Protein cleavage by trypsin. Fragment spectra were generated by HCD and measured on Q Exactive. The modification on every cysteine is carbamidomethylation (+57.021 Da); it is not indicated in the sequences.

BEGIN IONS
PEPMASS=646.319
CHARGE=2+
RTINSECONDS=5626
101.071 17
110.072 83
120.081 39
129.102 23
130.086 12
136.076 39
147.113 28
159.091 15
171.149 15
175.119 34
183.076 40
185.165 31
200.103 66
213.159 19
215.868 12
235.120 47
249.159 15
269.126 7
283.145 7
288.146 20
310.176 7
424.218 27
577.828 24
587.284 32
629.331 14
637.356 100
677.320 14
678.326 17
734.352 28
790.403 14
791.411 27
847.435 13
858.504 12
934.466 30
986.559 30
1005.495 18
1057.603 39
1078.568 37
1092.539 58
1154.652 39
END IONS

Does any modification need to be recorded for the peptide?
No modifications to list.

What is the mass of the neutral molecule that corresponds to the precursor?
Result 1290.623 Da; calc: (m/z − 1.00728) × 2.

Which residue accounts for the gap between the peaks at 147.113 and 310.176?
A difference of 163.063 is observed; it matches tyrosine (Y), residue mass 163.063.

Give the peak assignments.
147.113 y1 +K | 310.176 y2 +Y | 424.218 y3 +N | 587.284 y4 +Y | 734.352 y5 +F | 847.435 y6 +L | 934.466 y7 +S | 1005.495 y8 +A | 1092.539 y9 +S | 200.103 b2 +AQ | 129.102 y1-H2O | 130.086 y1-NH3 | 183.076 b2-NH3 | 269.126 b3-H2O | 101.071 Imm-Q | 120.081 Imm-F | 136.076 Imm-Y

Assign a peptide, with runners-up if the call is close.
AQSASLFYNYK (prob. 0.99)

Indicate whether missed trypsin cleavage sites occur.
No site was missed.

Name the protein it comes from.
GTP binding elongation factor GUF1 (GUF1, A0A8V0YLX8, Gallus gallus), residues 111 to 121; number of other genes with the same peptide: 1.